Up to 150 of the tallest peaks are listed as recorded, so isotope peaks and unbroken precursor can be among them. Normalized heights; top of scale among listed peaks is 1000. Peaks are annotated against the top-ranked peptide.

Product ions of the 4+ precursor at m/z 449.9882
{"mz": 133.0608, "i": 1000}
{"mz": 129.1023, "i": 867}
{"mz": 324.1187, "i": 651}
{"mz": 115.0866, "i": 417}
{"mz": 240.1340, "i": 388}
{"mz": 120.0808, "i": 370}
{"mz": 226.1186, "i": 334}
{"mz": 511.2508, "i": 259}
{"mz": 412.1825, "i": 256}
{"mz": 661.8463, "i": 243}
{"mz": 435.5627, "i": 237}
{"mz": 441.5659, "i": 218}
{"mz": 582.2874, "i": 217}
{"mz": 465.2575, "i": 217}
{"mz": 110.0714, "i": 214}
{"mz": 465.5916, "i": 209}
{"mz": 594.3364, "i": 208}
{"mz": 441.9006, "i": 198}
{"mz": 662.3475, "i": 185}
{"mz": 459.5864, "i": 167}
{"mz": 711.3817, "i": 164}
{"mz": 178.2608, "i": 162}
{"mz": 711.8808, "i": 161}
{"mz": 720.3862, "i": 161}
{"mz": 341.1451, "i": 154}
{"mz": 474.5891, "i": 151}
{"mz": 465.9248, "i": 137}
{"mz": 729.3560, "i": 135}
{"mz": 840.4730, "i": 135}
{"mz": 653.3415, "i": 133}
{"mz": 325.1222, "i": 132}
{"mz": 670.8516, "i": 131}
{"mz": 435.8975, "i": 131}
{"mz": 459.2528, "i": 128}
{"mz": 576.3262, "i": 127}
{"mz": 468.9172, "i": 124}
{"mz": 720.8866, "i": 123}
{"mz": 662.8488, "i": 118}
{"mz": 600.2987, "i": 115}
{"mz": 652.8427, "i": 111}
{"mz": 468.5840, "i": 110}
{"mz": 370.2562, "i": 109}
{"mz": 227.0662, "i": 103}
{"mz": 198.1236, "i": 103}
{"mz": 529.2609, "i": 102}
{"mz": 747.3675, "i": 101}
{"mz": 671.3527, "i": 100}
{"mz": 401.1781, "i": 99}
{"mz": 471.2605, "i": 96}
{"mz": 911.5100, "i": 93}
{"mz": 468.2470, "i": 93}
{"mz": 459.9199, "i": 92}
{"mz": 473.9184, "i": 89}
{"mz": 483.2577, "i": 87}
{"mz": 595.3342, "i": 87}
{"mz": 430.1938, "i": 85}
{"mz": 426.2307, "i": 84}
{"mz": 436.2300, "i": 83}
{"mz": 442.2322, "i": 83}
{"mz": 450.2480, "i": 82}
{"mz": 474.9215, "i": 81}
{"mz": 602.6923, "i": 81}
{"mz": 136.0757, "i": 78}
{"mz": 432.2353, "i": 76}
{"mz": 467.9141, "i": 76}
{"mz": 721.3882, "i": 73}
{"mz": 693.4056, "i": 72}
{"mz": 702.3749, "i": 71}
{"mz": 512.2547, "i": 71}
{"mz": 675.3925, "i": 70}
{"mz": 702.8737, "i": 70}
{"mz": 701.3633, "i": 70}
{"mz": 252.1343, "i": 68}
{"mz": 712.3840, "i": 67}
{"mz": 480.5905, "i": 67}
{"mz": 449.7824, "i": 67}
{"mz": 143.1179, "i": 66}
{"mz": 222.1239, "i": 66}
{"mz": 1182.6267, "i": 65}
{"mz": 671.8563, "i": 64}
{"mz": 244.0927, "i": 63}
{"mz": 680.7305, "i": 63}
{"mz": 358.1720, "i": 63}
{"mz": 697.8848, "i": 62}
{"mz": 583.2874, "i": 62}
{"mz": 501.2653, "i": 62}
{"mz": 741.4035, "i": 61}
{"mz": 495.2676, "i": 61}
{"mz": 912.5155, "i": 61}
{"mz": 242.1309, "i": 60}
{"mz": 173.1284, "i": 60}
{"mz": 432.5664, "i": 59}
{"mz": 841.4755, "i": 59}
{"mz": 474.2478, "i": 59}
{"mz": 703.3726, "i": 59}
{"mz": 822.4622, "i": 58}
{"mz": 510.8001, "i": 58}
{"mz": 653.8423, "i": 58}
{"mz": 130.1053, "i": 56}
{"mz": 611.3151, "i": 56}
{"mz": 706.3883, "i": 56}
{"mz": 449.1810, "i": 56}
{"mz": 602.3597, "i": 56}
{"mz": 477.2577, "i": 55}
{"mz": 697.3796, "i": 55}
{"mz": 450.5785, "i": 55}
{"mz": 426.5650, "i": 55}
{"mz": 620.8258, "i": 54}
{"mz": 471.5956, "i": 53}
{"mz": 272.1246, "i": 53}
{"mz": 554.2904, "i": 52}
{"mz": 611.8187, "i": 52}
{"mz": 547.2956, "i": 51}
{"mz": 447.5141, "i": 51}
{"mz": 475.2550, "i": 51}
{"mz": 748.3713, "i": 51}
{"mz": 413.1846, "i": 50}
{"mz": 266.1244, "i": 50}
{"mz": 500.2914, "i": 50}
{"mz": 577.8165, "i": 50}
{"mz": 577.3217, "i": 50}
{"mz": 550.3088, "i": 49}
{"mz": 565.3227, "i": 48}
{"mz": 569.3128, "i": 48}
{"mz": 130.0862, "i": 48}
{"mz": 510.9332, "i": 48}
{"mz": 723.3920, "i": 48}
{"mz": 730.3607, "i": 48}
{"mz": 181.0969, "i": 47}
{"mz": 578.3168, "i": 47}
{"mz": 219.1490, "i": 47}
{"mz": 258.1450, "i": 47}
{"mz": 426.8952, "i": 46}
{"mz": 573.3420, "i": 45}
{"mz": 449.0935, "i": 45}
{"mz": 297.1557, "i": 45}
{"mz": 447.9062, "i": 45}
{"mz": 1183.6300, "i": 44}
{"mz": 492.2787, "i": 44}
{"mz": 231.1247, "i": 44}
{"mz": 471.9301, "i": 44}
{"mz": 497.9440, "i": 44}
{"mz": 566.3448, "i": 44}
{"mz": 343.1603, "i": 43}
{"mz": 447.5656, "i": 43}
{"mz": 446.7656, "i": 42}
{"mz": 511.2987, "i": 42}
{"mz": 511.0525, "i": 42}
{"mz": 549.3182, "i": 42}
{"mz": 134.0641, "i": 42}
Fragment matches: 133.0608 [y1] | 358.1720 [y3] | 258.1450 [b2] | 430.1938 [b4] | 529.2609 [b5] | 600.2987 [b6] | 747.3675 [b7] | 670.8516 [b12 2+] | 447.5656 [b12 3+] | 720.3862 [b13 2+] | 480.5905 [b13 3+] | 244.0927 [y2-NH3] | 341.1451 [y3-NH3] | 240.1340 [b2-H2O] | 297.1557 [b3-H2O] | 412.1825 [b4-H2O] | 511.2508 [b5-H2O] | 582.2874 [b6-H2O] | 729.3560 [b7-H2O] | 547.2956 [b10-H2O 2+] | 661.8463 [b12-H2O 2+] | 711.3817 [b13-H2O 2+] | 501.2653 [a5] | 272.1246 [int GDV] | 343.1603 [int GDVA] | 495.2676 [int KHQT] | 110.0714 [immonium H] | 120.0808 [immonium F] | 134.0641 [y1 isotope] | 413.1846 [b4-H2O isotope] | 512.2547 [b5-H2O isotope] | 583.2874 [b6-H2O isotope] | 662.3475 [b12-H2O 2+ isotope] | 662.8488 [b12-H2O 2+ 2nd isotope] | 671.3527 [b12 2+ isotope] | 671.8563 [b12 2+ 2nd isotope] | 711.8808 [b13-H2O 2+ isotope] | 712.3840 [b13-H2O 2+ 2nd isotope] | 720.8866 [b13 2+ isotope] | 721.3882 [b13 2+ 2nd isotope] | 730.3607 [b7-H2O isotope] | 748.3713 [b7 isotope]
Candidate peptides:
1. EKGDVAFVKHQTVPQN: 99%
PTMs: none; Molecular formula: C79H125N23O25; Monoisotopic mass: 1795.9217 Da; Precursor mass error: +1.1 ppm; Matched intensity: 36%; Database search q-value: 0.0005; From protein: Serotransferrin (TF, P02787); Location: 545-560; Organism: Homo sapiens; Residues whose order the peaks leave open: E1-K2, G3-D4, V8-T12, P14-Q15

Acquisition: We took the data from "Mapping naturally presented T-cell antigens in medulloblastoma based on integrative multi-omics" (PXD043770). The sample material stems from Homo sapiens. Sample conditions: material: brain tumor tissue; clinical group: medulloblastoma; extract: HLA class II immunoprecipitation (Tü39 and L243). The experiment did not involve protease digestion of the sample. Measured on Orbitrap Fusion Lumos (HCD).